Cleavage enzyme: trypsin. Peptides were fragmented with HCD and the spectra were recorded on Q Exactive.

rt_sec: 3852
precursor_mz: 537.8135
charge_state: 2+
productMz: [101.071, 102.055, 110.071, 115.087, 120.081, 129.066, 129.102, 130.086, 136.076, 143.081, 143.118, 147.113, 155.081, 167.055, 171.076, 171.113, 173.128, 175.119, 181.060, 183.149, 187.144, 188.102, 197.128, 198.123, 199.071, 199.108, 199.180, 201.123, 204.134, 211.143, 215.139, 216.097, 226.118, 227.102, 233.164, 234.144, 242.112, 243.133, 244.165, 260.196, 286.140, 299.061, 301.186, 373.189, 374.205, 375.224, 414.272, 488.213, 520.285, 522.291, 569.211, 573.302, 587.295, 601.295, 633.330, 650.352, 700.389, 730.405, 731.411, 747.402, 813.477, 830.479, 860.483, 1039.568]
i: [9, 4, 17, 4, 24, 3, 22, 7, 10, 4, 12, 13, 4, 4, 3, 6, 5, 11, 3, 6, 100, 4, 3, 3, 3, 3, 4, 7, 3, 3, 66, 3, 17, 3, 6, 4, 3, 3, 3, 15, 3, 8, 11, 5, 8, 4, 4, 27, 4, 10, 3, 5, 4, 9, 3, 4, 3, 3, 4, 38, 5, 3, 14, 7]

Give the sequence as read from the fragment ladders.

Precursor (2+) at m/z 537.8135: neutral mass 1073.612 Da.

y series read C-terminus first; origin at water plus a proton (19.018):
y1 147.113: +128.095 = K
y2 260.196: +113.083 = L/I
y3 375.224: +115.028 = D
y4 522.291: +147.067 = F
y5 650.352: +128.061 = Q
y6 747.402: +97.050 = P
y7 860.483: +113.081 = L/I
Spacing between the final y ion and MH+: 214.14 = a gap, perhaps L/I + T

Result: <gap 214.14>LPQFDLK, incomplete where a mass is shown. I and L are not distinguished.

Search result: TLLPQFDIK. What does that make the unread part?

214.14 = TL (calculated 214.132)
Whole peptide: calculated 1073.612 Da, measured 1073.612.

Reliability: 99%
Annotation: Imm-Q 101.071, Imm-F 120.081, y1-H2O 129.102, y1-NH3 130.086, y1 147.113, internal LP-CO 183.149, a2 187.144, b2-H2O 197.128, internal PQ-CO 198.123, internal LP 211.143, b2 215.139, internal PQ 226.118, y2 260.196, internal PQF 373.189, y6++ 374.205, y3 375.224, internal PQFD 488.213, y4 522.291, internal PQFDI 601.295, y5 650.352, y6 747.402, y7 860.483